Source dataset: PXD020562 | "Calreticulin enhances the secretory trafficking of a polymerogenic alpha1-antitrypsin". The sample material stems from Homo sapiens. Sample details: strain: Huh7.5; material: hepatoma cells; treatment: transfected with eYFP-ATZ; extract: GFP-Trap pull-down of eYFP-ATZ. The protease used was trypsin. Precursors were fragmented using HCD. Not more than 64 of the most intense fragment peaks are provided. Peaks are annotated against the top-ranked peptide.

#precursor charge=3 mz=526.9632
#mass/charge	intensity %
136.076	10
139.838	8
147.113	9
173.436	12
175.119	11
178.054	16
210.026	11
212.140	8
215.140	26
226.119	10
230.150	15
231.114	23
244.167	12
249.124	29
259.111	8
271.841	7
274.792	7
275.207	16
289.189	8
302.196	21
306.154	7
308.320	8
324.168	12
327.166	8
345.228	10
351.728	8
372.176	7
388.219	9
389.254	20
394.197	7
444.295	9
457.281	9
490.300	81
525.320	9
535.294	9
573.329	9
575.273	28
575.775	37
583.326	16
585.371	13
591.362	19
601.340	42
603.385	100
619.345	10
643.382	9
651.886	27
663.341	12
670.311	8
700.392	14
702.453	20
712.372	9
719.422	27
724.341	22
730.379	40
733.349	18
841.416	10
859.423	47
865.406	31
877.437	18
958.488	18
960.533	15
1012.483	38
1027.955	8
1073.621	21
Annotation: 603.385 y_5; 490.300 y_4; 859.423 b_7-18; 601.340 b_5-18; 730.379 b_6-18; 249.124 a_2; 651.886 y_11^2+; 215.140 int(LT); 1073.621 y_9; 302.196 y_5^2+; 389.254 y_3; 702.453 y_6; 958.488 b_8-18; 877.437 b_7; 275.207 y_2; 960.533 y_8; 230.150 int(TK); 585.371 y_5-18; 619.345 b_5; 643.382 y_11-17^2+; 457.281 int(LTNK); 147.113 y_1; 212.140 int(TK-18); 351.728 y_6^2+; 259.111 b_2-18; 372.176 int(LEE)
Putative IDs: {"EFTKLEEVLTNKK": 0.99}
Mods: none; Molecular formula: C71H119N17O23; Calculated mass: 1577.8665 Da; Error: +0.8 ppm; Matched intensity: 55%; Bonds covered: 9 of 12; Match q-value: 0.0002; Protein match: Glutathione S-transferase omega-1 (GSTO1, P78417); Taxon: Homo sapiens; Observed mass: 1577.868 Da; Stretches of unproven order: E1-F2, T3-K4